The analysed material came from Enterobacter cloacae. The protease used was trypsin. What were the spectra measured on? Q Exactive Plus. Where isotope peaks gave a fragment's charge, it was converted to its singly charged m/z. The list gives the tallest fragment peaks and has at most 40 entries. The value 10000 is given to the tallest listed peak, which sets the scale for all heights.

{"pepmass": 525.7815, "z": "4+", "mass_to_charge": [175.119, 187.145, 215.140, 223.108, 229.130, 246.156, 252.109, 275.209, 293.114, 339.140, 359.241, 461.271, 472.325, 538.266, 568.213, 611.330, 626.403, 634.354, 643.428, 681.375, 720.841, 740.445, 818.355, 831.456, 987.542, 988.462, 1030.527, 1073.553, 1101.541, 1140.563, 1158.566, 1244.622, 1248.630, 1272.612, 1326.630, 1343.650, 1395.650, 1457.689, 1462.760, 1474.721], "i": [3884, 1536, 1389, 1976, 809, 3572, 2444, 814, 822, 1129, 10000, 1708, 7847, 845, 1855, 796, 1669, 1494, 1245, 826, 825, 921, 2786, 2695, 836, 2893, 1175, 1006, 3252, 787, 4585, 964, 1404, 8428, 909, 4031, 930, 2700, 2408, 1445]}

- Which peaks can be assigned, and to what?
  175.119 is y1, 229.130 is y2-NH3, 246.156 is y2, 252.109 is b3, 339.140 is b4, 359.241 is y3, 472.325 is y4, 568.213 is b7, 626.403 is y5-NH3, 643.428 is y5, 720.841 is b16-NH3++, 740.445 is y6-NH3, 818.355 is b9, 988.462 is b11, 1073.553 is a12, 1101.541 is b12, 1140.563 is b13-H2O, 1158.566 is b13, 1244.622 is a14, 1272.612 is b14, 1326.630 is b15-NH3, 1343.650 is b15, 1457.689 is b16

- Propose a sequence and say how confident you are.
  GGHSGGDIHLGLGNANK[Carbamyl]LLAR
Assignment confidence: probable

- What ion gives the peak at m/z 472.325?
  Identity of m/z 472.325: y4 - the last 4 residues (LLAR), charge 1+.

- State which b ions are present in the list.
  b3, b4, b7, b9, b11, b12, b13, b14, b15 and b16.

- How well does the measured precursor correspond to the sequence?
  With a calculated m/z of 525.7819, the error comes to -0.7 ppm.